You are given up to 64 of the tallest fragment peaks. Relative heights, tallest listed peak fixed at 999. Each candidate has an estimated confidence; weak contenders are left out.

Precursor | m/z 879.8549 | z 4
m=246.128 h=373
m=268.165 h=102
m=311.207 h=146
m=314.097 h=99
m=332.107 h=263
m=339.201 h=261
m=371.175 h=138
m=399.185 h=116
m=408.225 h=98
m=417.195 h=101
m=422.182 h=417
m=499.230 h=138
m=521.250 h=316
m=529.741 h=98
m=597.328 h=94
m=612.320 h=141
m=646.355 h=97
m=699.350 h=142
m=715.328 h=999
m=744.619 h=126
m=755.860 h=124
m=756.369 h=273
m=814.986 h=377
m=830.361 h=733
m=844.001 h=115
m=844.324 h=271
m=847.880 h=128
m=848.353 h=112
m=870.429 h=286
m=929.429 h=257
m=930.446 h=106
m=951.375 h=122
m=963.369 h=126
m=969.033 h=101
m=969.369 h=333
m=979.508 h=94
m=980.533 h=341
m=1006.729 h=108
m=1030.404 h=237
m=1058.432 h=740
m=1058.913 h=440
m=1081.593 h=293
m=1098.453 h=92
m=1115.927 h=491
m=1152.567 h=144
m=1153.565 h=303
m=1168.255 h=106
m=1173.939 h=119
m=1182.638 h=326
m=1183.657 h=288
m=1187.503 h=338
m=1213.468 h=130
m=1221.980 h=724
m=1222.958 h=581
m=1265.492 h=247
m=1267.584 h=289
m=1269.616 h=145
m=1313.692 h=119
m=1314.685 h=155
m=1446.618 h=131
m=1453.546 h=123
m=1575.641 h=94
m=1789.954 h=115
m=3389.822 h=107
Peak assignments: 422.182: y3 +SC[Carbamidomethyl]R, 521.250: y4 +V, 715.328: y6 +GH, 830.361: y7 +D, 929.429: y8 +V, 529.741: y9++ +E, 1187.503: y10 +E, 1446.618: y12 +C[Carbamidomethyl]V, 1575.641: y13 +E, 1058.432: y18++, 1221.980: y21++ +PDN[Deamidated], 814.986: y21+++, 1265.492: y22++ +S, 844.001: y22+++, 969.033: y26+++, 1006.729: y27+++ +L, 339.201: b4, 499.230: b5 +C[Carbamidomethyl], 612.320: b6 +L, 1115.927: b21++, 848.353: y14-NH3++, 1213.468: y21-NH3++, 311.207: a4, 268.165: int. GPL, 371.175: int. PLC[Carbamidomethyl], 969.369: y26+++ 13C
Top candidate: AGPLC[Carbamidomethyl]LGTGC[Carbamidomethyl]SPDN[Deamidated]GGC[Carbamidomethyl]EHEC[Carbamidomethyl]VEEVDGHVSC[Carbamidomethyl]R
Reliability: 99%
Runners-up: none in contention
Mods: carbamidomethylation on C5, carbamidomethylation on C10, deamidation on N14, carbamidomethylation on C17, carbamidomethylation on C21 and carbamidomethylation on C31
Theoretical neutral mass: 3515.3905 Da
Bonds covered: 16 of 31
Protein match: Endosialin (CD248, Q9HCU0)
Measured neutral mass: 3515.390 Da

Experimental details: Species sampled: Homo sapiens. Conditions of this sample: material: omental adipose tissue; method: label-free, Q Exactive. The protein sample was treated with trypsin for digestion. Dissociation method: HCD.